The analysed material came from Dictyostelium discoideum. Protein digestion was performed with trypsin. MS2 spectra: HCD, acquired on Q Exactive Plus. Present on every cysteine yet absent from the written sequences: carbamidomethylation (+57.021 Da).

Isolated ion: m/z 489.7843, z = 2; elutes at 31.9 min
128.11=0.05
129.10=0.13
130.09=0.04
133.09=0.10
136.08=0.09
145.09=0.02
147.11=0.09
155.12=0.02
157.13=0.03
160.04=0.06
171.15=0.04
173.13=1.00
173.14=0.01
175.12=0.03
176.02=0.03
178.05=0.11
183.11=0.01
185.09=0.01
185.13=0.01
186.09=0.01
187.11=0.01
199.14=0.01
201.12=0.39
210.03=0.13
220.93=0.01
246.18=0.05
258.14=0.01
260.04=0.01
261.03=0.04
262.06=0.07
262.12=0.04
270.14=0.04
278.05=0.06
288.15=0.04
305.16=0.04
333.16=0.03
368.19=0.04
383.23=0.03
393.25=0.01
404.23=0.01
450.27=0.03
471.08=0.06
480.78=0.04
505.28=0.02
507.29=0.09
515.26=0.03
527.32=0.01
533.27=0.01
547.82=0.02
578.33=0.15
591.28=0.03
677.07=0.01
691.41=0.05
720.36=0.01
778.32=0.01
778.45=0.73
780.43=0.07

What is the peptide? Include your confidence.
TVSLAGGFVK
Probability correct: 0.99
Runners-up: n/a

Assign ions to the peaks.
- 129.10: y1-H2O
- 130.09: y1-NH3
- 147.11: y1
- 157.13: internal-LA-CO
- 173.13: a2
- 183.11: b2-H2O
- 185.13: internal-LA
- 186.09: internal-AGG
- 187.11: internal-VS
- 201.12: b2
- 246.18: y2
- 262.12: internal-GGF
- 270.14: b3-H2O
- 288.15: b3
- 333.16: internal-AGGF
- 383.23: b4-H2O
- 393.25: y3
- 450.27: y4
- 480.78: precursor-H2O²⁺
- 507.29: y5
- 578.33: y6
- 691.41: y7
- 778.45: y8

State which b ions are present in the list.
b2 and b3.

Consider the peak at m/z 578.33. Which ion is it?
The peak at m/z 578.33 belongs to y6, i.e. the last 6 residues (AGGFVK), charge 1+.

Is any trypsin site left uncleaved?
Missed sites: 0.